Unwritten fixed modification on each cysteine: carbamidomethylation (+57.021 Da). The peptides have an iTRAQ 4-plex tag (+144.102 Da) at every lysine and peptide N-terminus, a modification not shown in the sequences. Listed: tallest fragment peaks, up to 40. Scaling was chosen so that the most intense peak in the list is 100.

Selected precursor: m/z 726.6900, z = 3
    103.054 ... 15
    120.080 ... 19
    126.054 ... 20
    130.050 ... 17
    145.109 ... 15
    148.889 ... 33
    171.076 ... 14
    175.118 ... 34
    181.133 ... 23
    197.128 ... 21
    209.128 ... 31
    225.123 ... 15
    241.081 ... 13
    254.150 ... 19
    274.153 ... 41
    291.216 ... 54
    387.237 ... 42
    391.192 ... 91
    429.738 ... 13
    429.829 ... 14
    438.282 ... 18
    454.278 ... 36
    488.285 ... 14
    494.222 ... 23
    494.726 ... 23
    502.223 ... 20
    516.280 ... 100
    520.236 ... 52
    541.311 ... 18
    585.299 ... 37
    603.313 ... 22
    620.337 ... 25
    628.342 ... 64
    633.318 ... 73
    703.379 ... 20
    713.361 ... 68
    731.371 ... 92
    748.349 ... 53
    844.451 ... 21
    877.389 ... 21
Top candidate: ELESQISELQEDLESER
Probability correct: 99%
Alternatives: n/a
Mods: only the fixed ones
Molecular formula: C87[13C]3H148N23[15N]O38
Backbone bonds with an ion: 12 of 16
Protein match: Myosin-9 (MYH9, P35579)
Protein positions: 1108-1124
Observed mass: 2177.048 Da
Matched peaks: {"145.11": "cleaved tag", "175.12": "y1", "274.15": "b1", "387.24": "b2", "391.19": "y3", "488.29": "a3", "494.22": "y8-H2O^2+", "494.73": "y8-H2O^2+ 13C", "502.22": "y4-H2O", "516.28": "b3", "520.24": "y4", "585.30": "b4-H2O", "603.31": "b4", "633.32": "y5", "703.38": "a5", "713.36": "b5-H2O", "731.37": "b5", "748.35": "y6", "844.45": "b6", "877.39": "y7"}

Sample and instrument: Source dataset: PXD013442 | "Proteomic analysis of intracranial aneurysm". The sample was taken from Homo sapiens. Proteins were proteolysed with trypsin. Spectra were recorded on LTQ Orbitrap using HCD fragmentation.